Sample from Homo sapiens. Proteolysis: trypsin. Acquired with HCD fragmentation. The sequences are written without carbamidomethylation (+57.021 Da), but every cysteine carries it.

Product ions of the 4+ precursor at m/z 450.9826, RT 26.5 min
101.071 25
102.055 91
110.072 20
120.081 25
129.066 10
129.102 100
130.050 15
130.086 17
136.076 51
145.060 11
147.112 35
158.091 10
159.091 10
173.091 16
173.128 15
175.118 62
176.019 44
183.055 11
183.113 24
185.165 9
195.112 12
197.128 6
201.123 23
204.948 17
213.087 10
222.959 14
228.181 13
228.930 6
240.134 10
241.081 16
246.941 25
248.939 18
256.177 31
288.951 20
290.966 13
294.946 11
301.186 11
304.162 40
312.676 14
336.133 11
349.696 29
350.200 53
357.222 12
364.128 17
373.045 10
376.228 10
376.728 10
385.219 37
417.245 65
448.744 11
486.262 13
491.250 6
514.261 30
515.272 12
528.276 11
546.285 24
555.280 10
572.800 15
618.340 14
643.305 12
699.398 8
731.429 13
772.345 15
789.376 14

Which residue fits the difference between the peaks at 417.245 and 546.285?
The match is glutamate (E): gap 129.040, residue mass 129.043.

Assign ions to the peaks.
- 101.071: Imm-Q
- 102.055: Imm-E
- 120.081: b2-NH3(2+)
- 158.091: y1-NH3
- 175.118: y1
- 228.181: a2
- 256.177: b2
- 304.162: y2
- 357.222: a3
- 385.219: b3
- 417.245: y3
- 491.250: b8-H2O(2+)
- 514.261: b4
- 528.276: y4-H2O
- 546.285: y4
- 555.280: b9-H2O(2+)
- 643.305: b5
- 772.345: b6

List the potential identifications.
RVEEEEKVQQEIER
Estimated probability: 99%

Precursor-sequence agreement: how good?
The expected m/z is 450.9826, making the error 0.0 ppm.

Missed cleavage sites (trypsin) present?
missed=2; after R1 and K7.

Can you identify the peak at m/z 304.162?
m/z 304.162 represents y2, namely the last 2 residues (ER), charge 1+.